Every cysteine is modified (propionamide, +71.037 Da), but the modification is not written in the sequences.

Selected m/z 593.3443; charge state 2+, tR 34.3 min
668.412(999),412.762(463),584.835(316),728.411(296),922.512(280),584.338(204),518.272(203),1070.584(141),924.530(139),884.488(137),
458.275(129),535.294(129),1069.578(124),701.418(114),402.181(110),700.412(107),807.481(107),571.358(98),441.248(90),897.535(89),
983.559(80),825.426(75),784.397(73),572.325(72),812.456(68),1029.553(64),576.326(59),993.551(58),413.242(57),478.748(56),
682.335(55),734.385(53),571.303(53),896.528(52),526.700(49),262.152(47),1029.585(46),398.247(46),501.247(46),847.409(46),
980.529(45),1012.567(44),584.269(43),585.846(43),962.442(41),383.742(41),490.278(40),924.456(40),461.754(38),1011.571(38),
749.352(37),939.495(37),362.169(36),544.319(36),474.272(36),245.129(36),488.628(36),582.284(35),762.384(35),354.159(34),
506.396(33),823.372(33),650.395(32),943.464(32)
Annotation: 245.129 y(2)-NH3 | 262.152 y(2) | 362.169 b(3) | 412.762 y(7)++ | 413.242 b(7)++ | 441.248 y(4)-NH3 | 458.275 y(4) | 461.754 y(8)-NH3++ | 490.278 a(4) | 501.247 b(4)-NH3 | 518.272 b(4) | 535.294 y(9)-NH3++ | 571.358 y(5) | 584.338 precursor-H2O++ | 584.835 precursor-NH3++ | 650.395 y(6)-H2O | 668.412 y(6) | 700.412 a(6) | 728.411 b(6) | 807.481 y(7)-NH3 | 922.512 y(8)-NH3 | 924.530 b(8) | 993.551 b(9)-H2O | 1011.571 b(9) | 1012.567 b(9) isotope | 1069.578 y(9)-NH3 | 1070.584 y(9)-NH3 isotope
Likeliest peptide: VFDRPLPVSR
Conf.: 0.99
Modifications: none; Elemental formula: C54H88N16O14; Cleavages seen: 7 of 9; From protein: Proteasome subunit alpha type-1 (PSMA1, P25786); Specificity: one end was not made by the enzyme

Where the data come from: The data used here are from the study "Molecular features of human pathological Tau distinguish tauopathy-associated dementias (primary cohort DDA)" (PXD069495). The origin of the sample is Homo sapiens. Recorded for this sample: material: cerebral cortex; clinical group: chronic traumatic encephalopathy; extract: sarkosyl-insoluble fraction. The digestion used trypsin. Which instrument? timsTOF Pro.